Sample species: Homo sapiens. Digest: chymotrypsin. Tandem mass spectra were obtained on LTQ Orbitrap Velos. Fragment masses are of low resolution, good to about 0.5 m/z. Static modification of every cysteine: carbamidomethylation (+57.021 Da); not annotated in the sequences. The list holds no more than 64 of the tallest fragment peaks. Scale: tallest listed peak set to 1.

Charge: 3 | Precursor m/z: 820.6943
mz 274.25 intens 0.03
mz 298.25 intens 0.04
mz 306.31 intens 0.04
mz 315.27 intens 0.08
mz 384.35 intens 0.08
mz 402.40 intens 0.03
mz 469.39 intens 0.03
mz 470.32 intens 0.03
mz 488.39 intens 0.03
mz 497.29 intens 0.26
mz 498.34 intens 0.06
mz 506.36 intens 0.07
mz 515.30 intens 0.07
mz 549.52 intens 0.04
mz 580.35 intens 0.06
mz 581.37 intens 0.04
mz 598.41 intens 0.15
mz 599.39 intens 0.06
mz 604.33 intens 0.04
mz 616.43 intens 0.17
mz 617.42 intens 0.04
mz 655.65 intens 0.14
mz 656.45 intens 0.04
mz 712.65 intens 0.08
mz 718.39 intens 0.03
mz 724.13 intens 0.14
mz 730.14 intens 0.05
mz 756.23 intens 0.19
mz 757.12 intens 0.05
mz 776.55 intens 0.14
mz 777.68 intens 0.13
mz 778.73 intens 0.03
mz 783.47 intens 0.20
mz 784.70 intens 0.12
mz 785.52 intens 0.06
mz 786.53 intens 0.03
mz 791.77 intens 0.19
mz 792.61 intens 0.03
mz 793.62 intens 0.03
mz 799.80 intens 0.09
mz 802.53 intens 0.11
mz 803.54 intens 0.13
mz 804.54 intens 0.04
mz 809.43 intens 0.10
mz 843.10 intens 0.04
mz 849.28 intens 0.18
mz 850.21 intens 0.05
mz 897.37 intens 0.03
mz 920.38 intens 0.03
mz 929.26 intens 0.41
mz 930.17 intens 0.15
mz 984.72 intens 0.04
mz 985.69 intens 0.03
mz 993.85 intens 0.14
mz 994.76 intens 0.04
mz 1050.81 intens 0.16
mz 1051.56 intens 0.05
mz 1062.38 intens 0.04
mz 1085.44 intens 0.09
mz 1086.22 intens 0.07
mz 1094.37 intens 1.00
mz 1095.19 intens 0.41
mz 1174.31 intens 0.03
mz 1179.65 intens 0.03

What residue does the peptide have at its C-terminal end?
It is phenylalanine (F).

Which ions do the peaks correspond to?
m/z 776.55: y6
m/z 655.65: y11²⁺
m/z 712.65: y12²⁺
m/z 756.23: y13²⁺
m/z 791.77: y14²⁺
m/z 849.28: y15²⁺
m/z 929.26: y16²⁺
m/z 993.85: y17²⁺
m/z 1050.81: y18²⁺
m/z 1094.37: y19²⁺
m/z 274.25: b2
m/z 604.33: b5
m/z 843.10: b15²⁺
m/z 1085.44: y19-NH3²⁺ or y19-H2O²⁺

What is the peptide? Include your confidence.
LCSNECDASNPDLAHPPRLM[Oxidation]F
Confidence in the match: 95%